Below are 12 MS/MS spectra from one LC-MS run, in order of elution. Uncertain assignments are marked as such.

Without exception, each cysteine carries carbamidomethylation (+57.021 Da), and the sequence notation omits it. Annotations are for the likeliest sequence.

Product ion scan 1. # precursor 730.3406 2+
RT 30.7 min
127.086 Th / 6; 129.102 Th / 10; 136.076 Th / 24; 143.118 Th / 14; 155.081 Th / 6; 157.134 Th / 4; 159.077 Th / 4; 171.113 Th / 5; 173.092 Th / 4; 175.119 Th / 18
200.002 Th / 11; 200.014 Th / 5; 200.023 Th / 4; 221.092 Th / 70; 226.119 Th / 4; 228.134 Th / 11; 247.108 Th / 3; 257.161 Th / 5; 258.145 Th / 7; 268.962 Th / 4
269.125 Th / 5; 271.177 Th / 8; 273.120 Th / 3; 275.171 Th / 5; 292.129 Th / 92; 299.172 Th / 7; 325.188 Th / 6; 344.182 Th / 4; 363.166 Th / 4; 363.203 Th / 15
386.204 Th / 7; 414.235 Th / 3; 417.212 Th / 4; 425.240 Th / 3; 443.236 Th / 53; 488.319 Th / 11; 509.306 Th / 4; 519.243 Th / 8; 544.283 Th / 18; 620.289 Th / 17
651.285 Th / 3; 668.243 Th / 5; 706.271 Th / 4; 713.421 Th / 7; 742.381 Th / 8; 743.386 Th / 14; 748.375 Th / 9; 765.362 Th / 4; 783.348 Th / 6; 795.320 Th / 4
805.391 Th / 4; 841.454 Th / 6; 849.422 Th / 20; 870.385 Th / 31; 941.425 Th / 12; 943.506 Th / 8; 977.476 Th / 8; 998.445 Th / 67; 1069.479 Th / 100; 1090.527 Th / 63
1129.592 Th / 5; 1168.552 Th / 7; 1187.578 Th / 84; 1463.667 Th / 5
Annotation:
275.171  y2 +QK
519.243  y4 +DE
620.289  y5 +T
783.348  y6 +Y
870.385  y7 +S
998.445  y9 +GA
1069.479  y10 +A
1168.552  y11 +V
221.092  b2 +YG
292.129  b3 +A
129.102  y1-H2O
257.161  y2-H2O
258.145  y2-NH3
386.204  y3-H2O
143.118  int AV-CO
159.077  int AS
171.113  int AV
228.134  int GAV
299.172  int GAVA
136.076  imm(Y)
Rank 1: YGAVAGASYTDEQK
Estimated confidence: 99%
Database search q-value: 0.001

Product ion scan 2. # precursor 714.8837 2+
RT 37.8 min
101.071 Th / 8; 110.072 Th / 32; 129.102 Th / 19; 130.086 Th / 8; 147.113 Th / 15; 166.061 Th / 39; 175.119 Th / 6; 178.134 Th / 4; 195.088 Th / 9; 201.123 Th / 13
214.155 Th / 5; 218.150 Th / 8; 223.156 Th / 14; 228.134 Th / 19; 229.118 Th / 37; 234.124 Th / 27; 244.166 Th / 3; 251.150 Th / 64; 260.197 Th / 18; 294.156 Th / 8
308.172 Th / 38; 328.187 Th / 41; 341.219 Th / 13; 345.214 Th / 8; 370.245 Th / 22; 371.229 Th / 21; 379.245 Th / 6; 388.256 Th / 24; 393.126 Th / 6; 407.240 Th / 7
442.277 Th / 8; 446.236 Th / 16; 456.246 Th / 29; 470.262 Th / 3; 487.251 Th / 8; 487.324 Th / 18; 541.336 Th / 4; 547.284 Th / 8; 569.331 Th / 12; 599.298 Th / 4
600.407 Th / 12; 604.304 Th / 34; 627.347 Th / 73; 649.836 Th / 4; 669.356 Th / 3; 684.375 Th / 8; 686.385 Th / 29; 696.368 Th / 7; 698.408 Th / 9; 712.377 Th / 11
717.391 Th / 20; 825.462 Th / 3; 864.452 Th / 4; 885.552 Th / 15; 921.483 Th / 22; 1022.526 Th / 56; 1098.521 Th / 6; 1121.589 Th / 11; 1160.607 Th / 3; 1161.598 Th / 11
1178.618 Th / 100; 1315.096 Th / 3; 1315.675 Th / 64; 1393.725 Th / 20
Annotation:
147.113  y1 +K
218.150  y2 +A
446.236  y5 +GGN
547.284  y6 +T
604.304  y7 +G
717.391  y8 +L
864.452  y9 +F
921.483  y10 +G
1022.526  y11 +T
1121.589  y12 +V
1178.618  y13 +G
1315.675  y14 +H
251.150  b2 +IH
308.172  b3 +G
407.240  b4 +V
712.377  b7 +TGF
825.462  b8 +L
129.102  y1-H2O
130.086  y1-NH3
201.123  y2-NH3
1160.607  y13-H2O
1161.598  y13-NH3
223.156  a2
379.245  a4
195.088  int HG
294.156  int HGV
110.072  imm(H)
Rank 1: IHGVTGFLGTGGNAK
Estimated confidence: 99%
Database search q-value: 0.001; From protein: Transcription termination/antitermination protein NusG (nusG, A0A0B7GX15); Residues: 87-101

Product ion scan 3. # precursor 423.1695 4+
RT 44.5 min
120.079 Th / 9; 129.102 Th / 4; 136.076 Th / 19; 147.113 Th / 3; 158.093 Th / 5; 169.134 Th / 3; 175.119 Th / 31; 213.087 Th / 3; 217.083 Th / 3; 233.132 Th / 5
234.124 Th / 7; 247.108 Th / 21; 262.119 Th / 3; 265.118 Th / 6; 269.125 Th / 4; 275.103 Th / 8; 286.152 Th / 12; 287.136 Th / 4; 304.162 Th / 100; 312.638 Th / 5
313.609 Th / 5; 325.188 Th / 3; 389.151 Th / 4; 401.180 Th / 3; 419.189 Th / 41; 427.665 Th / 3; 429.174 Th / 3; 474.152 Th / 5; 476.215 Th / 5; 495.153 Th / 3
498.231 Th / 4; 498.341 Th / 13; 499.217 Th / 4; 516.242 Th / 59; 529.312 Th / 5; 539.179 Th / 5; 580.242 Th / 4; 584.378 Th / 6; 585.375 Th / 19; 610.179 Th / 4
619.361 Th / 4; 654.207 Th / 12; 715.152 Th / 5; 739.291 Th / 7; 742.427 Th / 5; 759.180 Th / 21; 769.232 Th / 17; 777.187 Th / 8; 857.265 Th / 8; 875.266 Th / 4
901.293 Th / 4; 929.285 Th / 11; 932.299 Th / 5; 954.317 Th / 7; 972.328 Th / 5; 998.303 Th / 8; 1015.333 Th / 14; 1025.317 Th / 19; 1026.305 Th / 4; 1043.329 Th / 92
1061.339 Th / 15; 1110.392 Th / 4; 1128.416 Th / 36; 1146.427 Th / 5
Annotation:
175.119  y1 +R
304.162  y2 +E
419.189  y3 +D
516.242  y4 +P
777.187  b6
1061.339  b9 +VAN
158.093  y1-NH3
286.152  y2-H2O
287.136  y2-NH3
401.180  y3-H2O
498.231  y4-H2O
499.217  y4-NH3
275.103  b2-H2O
759.180  b6-H2O
929.285  b8-H2O
1043.329  b9-H2O
265.118  a2
213.087  int PD
217.083  int DT
325.188  int NLP
136.076  imm(Y)
Rank 1: EYDDTDVANLPDER and a calcium ion in place of two protons (+37.947 Da), position not fixed by the fragments
Estimated confidence: 40%
Next best: anything else, 60%

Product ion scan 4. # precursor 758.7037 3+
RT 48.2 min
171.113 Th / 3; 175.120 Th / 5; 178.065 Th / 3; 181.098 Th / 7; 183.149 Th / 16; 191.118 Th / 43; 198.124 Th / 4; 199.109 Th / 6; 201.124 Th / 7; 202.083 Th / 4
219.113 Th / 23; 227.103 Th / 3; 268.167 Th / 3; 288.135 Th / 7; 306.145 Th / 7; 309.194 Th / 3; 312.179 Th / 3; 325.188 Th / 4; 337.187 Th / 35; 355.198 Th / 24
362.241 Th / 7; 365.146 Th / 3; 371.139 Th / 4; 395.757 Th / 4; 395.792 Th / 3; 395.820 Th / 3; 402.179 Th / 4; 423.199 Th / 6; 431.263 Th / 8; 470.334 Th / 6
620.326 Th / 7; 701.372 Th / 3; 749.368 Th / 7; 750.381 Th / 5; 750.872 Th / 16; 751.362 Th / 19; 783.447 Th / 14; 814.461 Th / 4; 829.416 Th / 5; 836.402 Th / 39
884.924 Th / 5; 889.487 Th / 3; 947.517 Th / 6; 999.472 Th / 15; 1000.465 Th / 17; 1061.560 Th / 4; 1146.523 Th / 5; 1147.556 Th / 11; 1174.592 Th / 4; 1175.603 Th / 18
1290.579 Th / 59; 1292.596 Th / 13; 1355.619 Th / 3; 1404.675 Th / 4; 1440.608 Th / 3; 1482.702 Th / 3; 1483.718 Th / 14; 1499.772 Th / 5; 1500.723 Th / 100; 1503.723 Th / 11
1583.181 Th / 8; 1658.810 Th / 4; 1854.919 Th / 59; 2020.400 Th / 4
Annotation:
362.241  y3 +SKK
620.326  y5 +EE
749.368  y6 +E
836.402  y7 +S
999.472  y8 +Y
1146.523  y9 +F
1290.579  y11 +GS
1500.723  y13 +PI
750.872  y13++
1854.919  y16 +PTK[Formyl]
219.113  b2 +AF
306.145  b3 +S
1482.702  y13-H2O
288.135  b3-H2O
402.179  b4-H2O
191.118  a2
171.113  int IG
181.098  int PT-H2O
199.109  int PT
202.083  int SN
268.167  int PIG
337.187  int PTK[Formyl]-H2O
355.198  int PTK[Formyl]
Rank 1: AFSNPTK[Formyl]PIGSFYSEEESKK
Estimated confidence: 80%
Next best: AFSNPT[Formyl]KPIGSFYSEEESKK, 10%
Same sequence; the site is what is uncertain.
From protein: Carbamate kinase (yqeA, A0A0B7GV03); Residues: 121-140

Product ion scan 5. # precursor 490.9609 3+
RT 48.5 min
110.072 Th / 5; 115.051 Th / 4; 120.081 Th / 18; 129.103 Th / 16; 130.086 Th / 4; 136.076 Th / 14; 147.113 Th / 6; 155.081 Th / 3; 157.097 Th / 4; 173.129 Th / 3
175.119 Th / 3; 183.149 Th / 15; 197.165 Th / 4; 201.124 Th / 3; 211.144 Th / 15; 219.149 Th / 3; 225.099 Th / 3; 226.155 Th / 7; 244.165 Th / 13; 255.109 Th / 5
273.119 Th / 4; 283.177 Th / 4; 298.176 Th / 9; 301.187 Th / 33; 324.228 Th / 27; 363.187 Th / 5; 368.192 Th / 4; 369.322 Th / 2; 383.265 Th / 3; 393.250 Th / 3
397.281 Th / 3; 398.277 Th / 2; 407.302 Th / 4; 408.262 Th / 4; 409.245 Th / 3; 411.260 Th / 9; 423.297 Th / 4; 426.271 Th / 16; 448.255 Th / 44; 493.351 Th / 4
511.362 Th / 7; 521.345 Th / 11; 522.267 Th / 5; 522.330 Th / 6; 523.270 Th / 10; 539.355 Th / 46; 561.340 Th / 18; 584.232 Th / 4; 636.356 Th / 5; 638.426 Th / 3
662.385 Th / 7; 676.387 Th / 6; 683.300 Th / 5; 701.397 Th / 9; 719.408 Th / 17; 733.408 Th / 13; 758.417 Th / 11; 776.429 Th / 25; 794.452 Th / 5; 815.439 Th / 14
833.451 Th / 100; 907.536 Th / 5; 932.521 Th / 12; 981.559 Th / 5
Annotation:
147.113  y1 +K
244.165  y2 +P
301.187  y3 +G
448.255  y4 +F
561.340  y5 +I
662.385  y6 +T
719.408  y7 +G
776.429  y8 +G
833.451  y9 +G
932.521  y10 +V
157.097  b3++ +KSP
426.271  b4 +I
539.355  b5 +L
638.426  b6 +V
129.103  y1-H2O
130.086  y1-NH3
226.155  y2-H2O
283.177  y3-H2O
701.397  y7-H2O
758.417  y8-H2O
815.439  y9-H2O
408.262  b4-H2O
409.245  b4-NH3
521.345  b5-H2O
522.330  b5-NH3
398.277  a4
511.362  a5
115.051  int GG
155.081  int GP
183.149  int PI-CO
211.144  int PI
273.119  int GGGT
298.176  int SPI
324.228  int PIL
383.265  int ILVG
411.260  int SPIL
423.297  int PILV
120.081  imm(F)
Rank 1: KSPILVGGGTIFGPK
Estimated confidence: 99%
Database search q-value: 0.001; From protein: Large ribosomal subunit protein uL4 (rplD, A0A0B7H216); Residues: 78-92

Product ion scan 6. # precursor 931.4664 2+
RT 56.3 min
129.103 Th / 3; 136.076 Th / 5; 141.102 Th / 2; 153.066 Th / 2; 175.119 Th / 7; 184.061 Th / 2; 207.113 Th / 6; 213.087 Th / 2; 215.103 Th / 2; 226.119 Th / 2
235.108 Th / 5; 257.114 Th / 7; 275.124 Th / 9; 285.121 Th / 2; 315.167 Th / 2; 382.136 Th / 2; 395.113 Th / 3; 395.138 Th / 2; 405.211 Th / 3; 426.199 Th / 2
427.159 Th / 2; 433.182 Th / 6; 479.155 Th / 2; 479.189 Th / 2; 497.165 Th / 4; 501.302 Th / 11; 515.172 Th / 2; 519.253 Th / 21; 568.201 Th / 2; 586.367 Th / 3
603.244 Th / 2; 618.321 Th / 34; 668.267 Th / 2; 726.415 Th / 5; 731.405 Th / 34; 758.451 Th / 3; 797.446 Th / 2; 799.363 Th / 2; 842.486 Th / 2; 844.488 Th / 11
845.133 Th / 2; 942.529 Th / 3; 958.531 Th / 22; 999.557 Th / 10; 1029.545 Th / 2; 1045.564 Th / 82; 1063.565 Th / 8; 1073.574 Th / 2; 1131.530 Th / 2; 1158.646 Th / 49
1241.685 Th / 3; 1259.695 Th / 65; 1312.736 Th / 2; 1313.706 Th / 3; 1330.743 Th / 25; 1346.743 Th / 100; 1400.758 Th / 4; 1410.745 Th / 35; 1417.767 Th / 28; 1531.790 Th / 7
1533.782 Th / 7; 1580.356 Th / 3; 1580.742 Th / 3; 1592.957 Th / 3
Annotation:
175.119  y1 +R
405.211  y3 +TE
519.253  y4 +N
618.321  y5 +V
731.405  y6 +I
844.488  y7 +I
958.531  y8 +N
1045.564  y9 +S
1158.646  y10 +L
1259.695  y11 +T
1330.743  y12 +A
1417.767  y13 +S
1131.530  b12
1241.685  y11-H2O
1313.706  y12-NH3
427.159  b5-H2O
515.172  b6-NH3
799.363  b9-H2O
315.167  int LSN
Rank 1: AGN[Deamidated]SNSATLSNIIVNTER
Estimated confidence: 90%
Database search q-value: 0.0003; From protein: OmpA family protein (FUT82_09680, A0AAE6ITW8); Residues: 557-574

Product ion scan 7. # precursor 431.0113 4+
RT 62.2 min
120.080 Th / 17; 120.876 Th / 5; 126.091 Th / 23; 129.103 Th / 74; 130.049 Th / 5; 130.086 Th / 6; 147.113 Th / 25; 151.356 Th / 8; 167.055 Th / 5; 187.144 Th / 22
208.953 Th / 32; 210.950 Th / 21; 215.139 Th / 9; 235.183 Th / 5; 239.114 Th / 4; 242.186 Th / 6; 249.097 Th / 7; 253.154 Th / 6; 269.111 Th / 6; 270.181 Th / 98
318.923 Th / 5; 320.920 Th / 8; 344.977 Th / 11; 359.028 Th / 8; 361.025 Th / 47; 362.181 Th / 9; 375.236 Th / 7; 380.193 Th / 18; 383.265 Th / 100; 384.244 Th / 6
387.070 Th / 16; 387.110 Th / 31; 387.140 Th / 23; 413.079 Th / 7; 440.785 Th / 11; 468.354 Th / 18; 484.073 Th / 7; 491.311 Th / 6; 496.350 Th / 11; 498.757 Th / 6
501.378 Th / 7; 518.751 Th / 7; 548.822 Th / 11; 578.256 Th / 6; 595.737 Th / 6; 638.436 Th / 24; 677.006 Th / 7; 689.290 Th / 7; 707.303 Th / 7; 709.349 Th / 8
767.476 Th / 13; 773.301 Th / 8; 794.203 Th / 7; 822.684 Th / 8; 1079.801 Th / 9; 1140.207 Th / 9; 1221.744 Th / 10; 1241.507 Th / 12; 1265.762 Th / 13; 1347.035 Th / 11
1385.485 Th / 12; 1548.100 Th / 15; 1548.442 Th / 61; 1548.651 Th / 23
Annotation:
147.113  y1 +K
501.378  y4 +ILK
638.436  y5 +H
767.476  y6 +E
384.244  y6++
440.785  y7++ +L
491.311  y8++ +T
548.822  y9++ +D
270.181  b2 +[Acetyl]-VK
383.265  b3 +L
496.350  b4 +I
129.103  y1-H2O
130.086  y1-NH3
375.236  y6-H2O++
253.154  b2-NH3
242.186  a2
468.354  a4
362.181  int LEH-H2O
380.193  int LEH
Rank 1: [Acetyl]-VKLIEDTLEHILKK
Estimated confidence: 80%
Next best: VK[Acetyl]LIEDTLEHILKK, 5%; anything else, 15%
Same sequence; the site is what is uncertain.
From protein: Arginine deiminase (arcA, A0AAE6IX00); Residues: 310-323

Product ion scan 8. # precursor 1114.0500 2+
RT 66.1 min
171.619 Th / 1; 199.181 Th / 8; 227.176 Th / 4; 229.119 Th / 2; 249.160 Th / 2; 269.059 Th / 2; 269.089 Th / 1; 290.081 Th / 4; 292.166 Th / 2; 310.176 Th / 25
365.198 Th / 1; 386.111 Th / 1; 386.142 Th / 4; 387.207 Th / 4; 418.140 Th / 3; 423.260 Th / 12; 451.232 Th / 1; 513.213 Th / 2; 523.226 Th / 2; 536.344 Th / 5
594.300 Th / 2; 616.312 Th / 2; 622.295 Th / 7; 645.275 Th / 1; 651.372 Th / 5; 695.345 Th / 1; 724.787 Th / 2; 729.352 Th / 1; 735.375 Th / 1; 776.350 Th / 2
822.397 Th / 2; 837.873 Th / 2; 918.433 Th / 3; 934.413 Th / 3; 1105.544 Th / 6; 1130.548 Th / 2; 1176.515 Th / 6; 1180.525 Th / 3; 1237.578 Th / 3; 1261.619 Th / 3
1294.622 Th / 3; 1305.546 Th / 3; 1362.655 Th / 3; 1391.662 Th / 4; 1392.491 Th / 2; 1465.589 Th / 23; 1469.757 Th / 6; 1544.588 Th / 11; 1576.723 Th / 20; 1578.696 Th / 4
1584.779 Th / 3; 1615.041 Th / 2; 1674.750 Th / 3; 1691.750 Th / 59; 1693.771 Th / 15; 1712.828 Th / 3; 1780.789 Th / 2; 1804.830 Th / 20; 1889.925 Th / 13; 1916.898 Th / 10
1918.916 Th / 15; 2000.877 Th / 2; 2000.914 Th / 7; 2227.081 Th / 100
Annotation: no ion series assigned
Rank 1: not identified

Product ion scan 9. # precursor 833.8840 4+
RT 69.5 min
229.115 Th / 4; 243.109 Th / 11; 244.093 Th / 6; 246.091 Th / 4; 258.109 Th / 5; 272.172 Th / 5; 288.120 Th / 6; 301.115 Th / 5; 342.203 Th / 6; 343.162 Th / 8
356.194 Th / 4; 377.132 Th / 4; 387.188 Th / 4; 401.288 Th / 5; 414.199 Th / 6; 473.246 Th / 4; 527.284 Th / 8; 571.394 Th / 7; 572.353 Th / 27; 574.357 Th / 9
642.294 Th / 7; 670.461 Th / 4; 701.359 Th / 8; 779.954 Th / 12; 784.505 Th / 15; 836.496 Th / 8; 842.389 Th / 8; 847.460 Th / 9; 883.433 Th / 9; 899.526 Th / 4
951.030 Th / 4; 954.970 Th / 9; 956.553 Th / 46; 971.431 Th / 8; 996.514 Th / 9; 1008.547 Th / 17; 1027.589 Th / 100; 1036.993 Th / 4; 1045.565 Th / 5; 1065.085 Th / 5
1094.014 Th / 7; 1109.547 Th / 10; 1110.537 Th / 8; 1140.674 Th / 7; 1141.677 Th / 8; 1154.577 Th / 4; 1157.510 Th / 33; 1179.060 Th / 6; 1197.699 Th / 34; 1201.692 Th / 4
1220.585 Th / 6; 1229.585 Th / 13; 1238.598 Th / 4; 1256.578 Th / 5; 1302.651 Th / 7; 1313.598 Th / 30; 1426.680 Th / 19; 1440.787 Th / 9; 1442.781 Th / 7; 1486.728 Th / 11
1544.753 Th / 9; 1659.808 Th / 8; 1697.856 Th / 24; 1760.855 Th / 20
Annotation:
574.357  y5
847.460  y8 +TGN[Deamidated]
1109.547  y10 +FD
1238.598  y11 +E
1659.808  y15
1760.855  y16 +T
258.109  b3 +ADA
1220.585  y11-H2O
1313.598  b24-H2O++
Rank 1: ADAEMMNITGIDYFTLGNHEFDTGN[Deamidated]EGLKK
Estimated confidence: 55%
Next best: anything else, 45%

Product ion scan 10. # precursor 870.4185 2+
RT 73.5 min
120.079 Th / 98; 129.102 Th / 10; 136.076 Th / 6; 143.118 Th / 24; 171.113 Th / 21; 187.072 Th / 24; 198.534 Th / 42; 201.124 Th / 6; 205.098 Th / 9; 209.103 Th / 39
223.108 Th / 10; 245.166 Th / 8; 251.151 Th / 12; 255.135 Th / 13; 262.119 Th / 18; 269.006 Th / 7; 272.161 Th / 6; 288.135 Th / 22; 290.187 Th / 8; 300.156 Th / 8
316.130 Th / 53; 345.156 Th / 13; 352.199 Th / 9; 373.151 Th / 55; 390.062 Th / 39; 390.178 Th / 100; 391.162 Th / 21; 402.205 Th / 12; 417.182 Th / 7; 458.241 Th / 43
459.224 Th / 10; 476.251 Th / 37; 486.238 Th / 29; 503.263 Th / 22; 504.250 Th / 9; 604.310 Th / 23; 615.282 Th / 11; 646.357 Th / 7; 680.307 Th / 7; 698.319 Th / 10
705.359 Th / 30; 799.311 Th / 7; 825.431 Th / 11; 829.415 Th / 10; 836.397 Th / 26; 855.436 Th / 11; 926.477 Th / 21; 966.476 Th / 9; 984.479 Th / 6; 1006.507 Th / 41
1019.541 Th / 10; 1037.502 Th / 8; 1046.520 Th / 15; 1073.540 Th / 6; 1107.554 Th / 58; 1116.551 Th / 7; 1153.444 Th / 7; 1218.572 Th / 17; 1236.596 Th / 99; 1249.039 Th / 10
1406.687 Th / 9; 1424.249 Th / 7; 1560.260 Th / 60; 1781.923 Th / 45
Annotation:
390.178  y3 +HAY
503.263  y4 +I
604.310  y5 +T
705.359  y6 +T
836.397  y7 +M
1006.507  y9 +GL
1107.554  y10 +T
1236.596  y11 +E
187.072  b2 +EG
391.162  b4 +FG
504.250  b5 +I
316.130  b3-H2O
373.151  b4-H2O
486.238  b5-H2O
615.282  b6-H2O
476.251  a5
143.118  int GI-CO
171.113  int GI
205.098  int GF
209.103  int HA
251.151  int IH
262.119  int GFG
272.161  int TGL
300.156  int GIE
352.199  int TIH
120.079  imm(F)
136.076  imm(Y)
Rank 1: EGFGIETGLMTTIHAY
Estimated confidence: 99%
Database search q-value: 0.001

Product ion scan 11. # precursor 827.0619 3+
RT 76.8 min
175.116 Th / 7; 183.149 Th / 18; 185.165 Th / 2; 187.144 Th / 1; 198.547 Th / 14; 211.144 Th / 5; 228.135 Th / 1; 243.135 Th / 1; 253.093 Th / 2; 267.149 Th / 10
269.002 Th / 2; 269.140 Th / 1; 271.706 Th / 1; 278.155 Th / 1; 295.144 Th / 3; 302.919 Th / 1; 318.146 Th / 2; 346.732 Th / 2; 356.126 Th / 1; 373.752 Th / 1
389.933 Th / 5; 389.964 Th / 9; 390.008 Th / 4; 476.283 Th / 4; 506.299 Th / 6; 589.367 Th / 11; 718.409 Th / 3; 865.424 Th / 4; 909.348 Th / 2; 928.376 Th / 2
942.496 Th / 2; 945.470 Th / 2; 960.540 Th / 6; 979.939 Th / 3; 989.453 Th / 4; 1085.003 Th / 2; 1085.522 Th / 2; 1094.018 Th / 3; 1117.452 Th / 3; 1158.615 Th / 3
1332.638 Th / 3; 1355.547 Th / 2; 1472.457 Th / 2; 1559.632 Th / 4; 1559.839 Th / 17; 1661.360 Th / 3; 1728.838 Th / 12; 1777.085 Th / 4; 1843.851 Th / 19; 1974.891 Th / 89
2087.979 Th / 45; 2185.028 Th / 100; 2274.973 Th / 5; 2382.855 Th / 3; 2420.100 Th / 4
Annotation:
175.116  y1 +R
476.283  y4 +TTV
589.367  y5 +L
718.409  y6 +E
960.540  y8 +EL
1728.838  y15
1843.851  y16 +D
1974.891  y17 +M
2087.979  y18 +I
2185.028  y19 +P
295.144  b2 +FF
267.149  a2
183.149  int PI-CO
211.144  int PI
243.135  int EL
Rank 1: FFPIMDENSLSSEELELTTVR and a sodium ion in place of a proton (+21.982 Da), position not fixed by the fragments
Estimated confidence: 90%
From protein: Hsp70 family protein (FUT82_10925, A0A0B7GT10); Residues: 14-34

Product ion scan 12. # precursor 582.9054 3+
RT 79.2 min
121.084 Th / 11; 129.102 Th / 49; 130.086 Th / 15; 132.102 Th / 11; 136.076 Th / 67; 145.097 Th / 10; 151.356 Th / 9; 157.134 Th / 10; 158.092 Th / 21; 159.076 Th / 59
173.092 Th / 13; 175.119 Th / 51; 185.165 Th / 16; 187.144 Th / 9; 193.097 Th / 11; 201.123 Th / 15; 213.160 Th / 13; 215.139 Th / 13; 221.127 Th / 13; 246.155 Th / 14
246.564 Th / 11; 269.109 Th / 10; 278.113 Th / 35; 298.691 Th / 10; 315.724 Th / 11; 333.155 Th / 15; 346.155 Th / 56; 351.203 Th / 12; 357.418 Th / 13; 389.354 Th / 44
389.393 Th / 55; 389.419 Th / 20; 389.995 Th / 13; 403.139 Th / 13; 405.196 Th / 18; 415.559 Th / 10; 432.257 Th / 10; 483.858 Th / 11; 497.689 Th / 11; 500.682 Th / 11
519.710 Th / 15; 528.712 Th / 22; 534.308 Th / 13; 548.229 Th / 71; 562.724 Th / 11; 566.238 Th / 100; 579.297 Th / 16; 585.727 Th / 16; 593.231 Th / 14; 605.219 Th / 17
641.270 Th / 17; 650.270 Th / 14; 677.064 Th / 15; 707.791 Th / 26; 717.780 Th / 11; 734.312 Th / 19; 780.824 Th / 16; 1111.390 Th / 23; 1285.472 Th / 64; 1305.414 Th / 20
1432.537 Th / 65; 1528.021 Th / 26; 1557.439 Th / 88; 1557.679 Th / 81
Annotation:
351.203  y3 +GFK
579.297  y5 +PM
528.712  y8++ +YE[Cation:Ca]F
593.231  y9++ +E
780.824  y12++ +FDI
129.102  y1-H2O
130.086  y1-NH3
519.710  y8-H2O++
159.076  a2
136.076  imm(Y)
Rank 1: DAFDIEYEFPMGFK plus a calcium ion in place of two protons (+37.947 Da), site not determined
Estimated confidence: 40%
Next best: anything else, 60%

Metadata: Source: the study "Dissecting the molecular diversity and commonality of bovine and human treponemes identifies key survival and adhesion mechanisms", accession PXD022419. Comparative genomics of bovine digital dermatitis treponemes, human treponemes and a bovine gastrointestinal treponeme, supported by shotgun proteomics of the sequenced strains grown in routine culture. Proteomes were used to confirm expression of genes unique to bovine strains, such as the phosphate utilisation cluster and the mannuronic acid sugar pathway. Sample conditions: organism: Treponema phagedenis; material: cell pellet. For digestion, trypsin was used. Source instrument: Q Exactive.